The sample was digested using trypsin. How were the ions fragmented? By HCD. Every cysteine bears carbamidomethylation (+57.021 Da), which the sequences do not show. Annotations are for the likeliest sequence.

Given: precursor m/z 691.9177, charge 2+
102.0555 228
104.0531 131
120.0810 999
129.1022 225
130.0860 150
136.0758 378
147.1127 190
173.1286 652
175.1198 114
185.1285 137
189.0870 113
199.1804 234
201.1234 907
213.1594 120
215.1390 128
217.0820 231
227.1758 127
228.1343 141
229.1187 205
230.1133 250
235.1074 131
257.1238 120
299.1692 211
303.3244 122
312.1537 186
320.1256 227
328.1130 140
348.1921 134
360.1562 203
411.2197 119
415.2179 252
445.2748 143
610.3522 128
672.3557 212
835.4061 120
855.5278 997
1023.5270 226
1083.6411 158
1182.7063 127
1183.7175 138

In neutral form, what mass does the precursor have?
Taking the proton mass 1.00728 off the m/z and then multiplying by 2 gives 1381.821 Da.

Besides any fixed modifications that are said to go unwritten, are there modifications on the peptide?
No, none to report.

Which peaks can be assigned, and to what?
- 147.1127: y1 +K
- 445.2748: y4 +QAV
- 855.5278: y8
- 1083.6411: y10 +DI
- 1182.7063: y11 +V
- 201.1234: b2 +TV
- 415.2179: b4 +VD
- 129.1022: y1-H2O
- 130.0860: y1-NH3
- 173.1286: a2
- 299.1692: internal QAV
- 610.3522: internal PSLIQA
- 1183.7175: y11 M+1

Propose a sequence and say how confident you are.
TVVDIPSLIQAVK (confident, 99%)

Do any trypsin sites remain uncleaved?
No site was missed.

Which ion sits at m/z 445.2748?
The peak at m/z 445.2748 belongs to y4, i.e. the last 4 residues (QAVK), charge 1+.

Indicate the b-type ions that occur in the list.
b2 and b4.